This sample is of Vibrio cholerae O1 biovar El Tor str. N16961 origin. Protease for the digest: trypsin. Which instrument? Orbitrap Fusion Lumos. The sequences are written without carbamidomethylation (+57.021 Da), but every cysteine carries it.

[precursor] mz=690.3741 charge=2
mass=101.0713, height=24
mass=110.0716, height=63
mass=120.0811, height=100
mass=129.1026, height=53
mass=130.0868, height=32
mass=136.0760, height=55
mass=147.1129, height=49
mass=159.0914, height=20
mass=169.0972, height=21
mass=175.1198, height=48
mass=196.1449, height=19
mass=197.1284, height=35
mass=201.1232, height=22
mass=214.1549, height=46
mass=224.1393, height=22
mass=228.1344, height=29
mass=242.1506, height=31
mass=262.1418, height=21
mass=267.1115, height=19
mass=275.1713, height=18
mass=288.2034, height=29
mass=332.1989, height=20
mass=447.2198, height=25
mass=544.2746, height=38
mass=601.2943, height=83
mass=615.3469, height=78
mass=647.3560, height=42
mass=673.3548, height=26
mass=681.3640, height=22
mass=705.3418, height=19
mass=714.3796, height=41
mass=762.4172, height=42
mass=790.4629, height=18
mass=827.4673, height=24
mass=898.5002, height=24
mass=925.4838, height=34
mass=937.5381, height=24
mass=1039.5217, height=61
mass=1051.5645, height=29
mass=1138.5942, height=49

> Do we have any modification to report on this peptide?
Negative.

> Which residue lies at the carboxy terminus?
R (arginine).

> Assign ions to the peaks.
a1	101.0713
immonium F	120.0811
immonium Y	136.0760
y1	175.1198
a2	214.1549
b2-H2O	224.1393
b2	242.1506
y2	288.2034
b5-NH3	601.2943
y5	615.3469
p-H2O^2	681.3640
y6	762.4172
y7	925.4838
y8	1039.5217
y9	1138.5942

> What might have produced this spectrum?
  QLVNYFPTELR: 0.90

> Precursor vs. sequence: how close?
Calculated m/z 690.3695 implies an error of +6.6 ppm.

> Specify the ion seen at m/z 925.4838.
The peak at m/z 925.4838 is assigned to y7, which represents the last 7 residues (YFPTELR), charge 1+.